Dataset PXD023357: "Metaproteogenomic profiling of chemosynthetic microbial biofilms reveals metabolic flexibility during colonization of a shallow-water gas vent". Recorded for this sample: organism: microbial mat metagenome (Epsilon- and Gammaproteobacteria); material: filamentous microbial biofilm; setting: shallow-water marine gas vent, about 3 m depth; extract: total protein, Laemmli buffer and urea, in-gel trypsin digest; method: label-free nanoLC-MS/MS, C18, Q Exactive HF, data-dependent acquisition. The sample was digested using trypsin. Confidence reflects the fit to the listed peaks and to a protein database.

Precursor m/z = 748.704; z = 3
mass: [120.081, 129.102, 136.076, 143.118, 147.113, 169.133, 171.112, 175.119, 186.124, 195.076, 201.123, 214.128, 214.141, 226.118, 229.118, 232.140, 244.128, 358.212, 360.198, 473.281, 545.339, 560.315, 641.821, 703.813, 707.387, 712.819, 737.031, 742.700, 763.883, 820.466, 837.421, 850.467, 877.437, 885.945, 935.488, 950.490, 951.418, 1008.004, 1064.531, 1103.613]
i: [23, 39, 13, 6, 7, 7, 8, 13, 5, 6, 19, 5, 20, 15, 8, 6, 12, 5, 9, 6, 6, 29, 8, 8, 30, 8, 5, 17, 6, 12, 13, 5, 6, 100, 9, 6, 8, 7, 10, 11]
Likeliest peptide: ETDKPFLMPVEDIFSIQGR and a sodium ion in place of a proton (+21.982 Da), position not fixed by the fragments
P(correct): 0.90
Alternatives: none
Measured neutral mass: 2243.090 Da
Marked peaks:
175.119,y1
232.140,y2
360.198,y3
473.281,y4
560.315,y5
707.387,y6
820.466,y7
935.488,y8
641.821,y11++
763.883,y13++
837.421,y14++
885.945,y15++
712.819,b12++
214.128,y2-H2O
877.437,y15-NH3++
703.813,b12-H2O++
742.700,prec-H2O+++
201.123,internal-SI
229.118,internal-DI
244.128,internal-DK
358.212,internal-PFL
120.081,imm F